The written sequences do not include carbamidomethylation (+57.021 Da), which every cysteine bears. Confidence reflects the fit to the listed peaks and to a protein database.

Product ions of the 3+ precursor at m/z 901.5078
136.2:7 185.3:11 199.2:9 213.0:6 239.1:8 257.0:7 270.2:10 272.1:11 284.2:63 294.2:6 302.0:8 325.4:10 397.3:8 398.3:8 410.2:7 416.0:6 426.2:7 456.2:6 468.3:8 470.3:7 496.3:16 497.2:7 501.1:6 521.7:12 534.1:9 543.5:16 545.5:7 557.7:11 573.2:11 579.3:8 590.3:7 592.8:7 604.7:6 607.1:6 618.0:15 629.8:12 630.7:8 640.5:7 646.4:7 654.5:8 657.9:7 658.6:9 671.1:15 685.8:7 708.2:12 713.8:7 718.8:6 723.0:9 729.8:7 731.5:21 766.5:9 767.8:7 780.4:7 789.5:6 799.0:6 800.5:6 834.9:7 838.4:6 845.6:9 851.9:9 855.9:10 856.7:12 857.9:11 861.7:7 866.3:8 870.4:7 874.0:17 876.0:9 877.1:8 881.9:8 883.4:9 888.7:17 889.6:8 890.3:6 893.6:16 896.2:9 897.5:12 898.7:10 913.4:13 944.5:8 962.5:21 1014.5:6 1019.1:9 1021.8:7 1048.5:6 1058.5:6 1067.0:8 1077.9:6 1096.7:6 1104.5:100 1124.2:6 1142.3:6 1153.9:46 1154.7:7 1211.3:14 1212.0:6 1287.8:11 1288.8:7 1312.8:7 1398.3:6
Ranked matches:
  GLILVGIDVIDGHLTEINVTSPTGIR - 90%
Modified residues: none; Monoisotopic mass: 2701.5014 Da; Explained intensity: 31%; Bond coverage: 9 of 25; Organism: Methylorubrum extorquens; Observed mass: 2701.502 Da; Order not fixed by the main ion series: G1-I3, G6-I7, D8-I10, D11-L14, T15-I17, N18-V19, T20-S21, P22-R26
Peaks accounted for: 270.2 [y2-H2O] | 284.2 [b3] | 397.3 [b4] | 496.3 [b5] | 543.5 [y5] | 731.5 [y7] | 855.9 [y16^2] | 944.5 [y9] | 1019.1 [y19^2] | 1104.5 [y21^2] | 1153.9 [y22^2] | 1287.8 [y12] | 1288.8 [y12 13C]

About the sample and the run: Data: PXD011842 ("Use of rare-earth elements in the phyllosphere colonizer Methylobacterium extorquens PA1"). The sample originates from Methylorubrum extorquens PA1. The sample: strain: PA1; material: bacterial cells. Digestion was done with trypsin. These are HCD spectra acquired on Orbitrap Fusion. The fragment scans are low resolution (about ±0.5 m/z).